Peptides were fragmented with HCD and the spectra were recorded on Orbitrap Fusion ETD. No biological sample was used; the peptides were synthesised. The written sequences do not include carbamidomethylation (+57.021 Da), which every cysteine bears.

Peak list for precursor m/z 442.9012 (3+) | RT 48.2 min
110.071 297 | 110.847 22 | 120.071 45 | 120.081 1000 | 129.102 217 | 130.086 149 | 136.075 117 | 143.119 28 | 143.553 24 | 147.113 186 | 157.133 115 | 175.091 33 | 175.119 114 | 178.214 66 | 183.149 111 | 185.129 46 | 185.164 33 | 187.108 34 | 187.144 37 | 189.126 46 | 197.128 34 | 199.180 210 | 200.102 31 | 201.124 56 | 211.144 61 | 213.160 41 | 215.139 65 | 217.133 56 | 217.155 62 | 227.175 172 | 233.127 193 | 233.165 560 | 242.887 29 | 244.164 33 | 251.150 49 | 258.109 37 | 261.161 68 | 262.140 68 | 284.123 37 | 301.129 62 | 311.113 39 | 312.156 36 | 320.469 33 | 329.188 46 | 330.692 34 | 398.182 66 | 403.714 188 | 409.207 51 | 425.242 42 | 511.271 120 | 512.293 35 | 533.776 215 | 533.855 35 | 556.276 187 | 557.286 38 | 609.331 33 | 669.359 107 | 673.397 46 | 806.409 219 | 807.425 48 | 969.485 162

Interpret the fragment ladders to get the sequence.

Precursor m/z 442.9012, charge 3+, neutral mass 1325.682 Da.

y series read C-terminus first; origin at water plus a proton (19.018):
y1 147.113: +128.095 = K
y2 262.140: +115.027 = D
y3 409.207: +147.067 = F
y4 556.276: +147.069 = F
y5 669.359: +113.083 = L/I
y6 806.409: +137.050 = H
y7 969.485: +163.076 = Y
The last y ion falls 357.20 short of MH+, which corresponds to an unassigned stretch

Putting the steps together: [gap 357.20]YHLFFDK. This is not a full sequence. L is written for L/I.

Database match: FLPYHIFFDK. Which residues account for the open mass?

The gap of 357.20 is FLP, calculated 357.205.
Calculated mass 1325.681 Da; observed 1325.682 Da.

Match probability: 99%
Peak identities: 110.071 = imm(H) | 120.081 = imm(F) | 129.102 = y1-H2O+ | 130.086 = y1-NH3+ | 136.075 = imm(Y) | 147.113 = y1+ | 183.149 = internal LP-CO | 211.144 = internal LP | 233.165 = a2+ | 251.150 = internal HI | 261.161 = b2+ | 262.140 = y2+ | 301.129 = internal YH | 398.182 = internal PYH | 403.714 = y6++ | 409.207 = y3+ | 511.271 = internal LPYH | 533.776 = y8++ | 556.276 = y4+ | 557.286 = y4+ iso1 | 669.359 = y5+ | 806.409 = y6+ | 807.425 = y6+ iso1 | 969.485 = y7+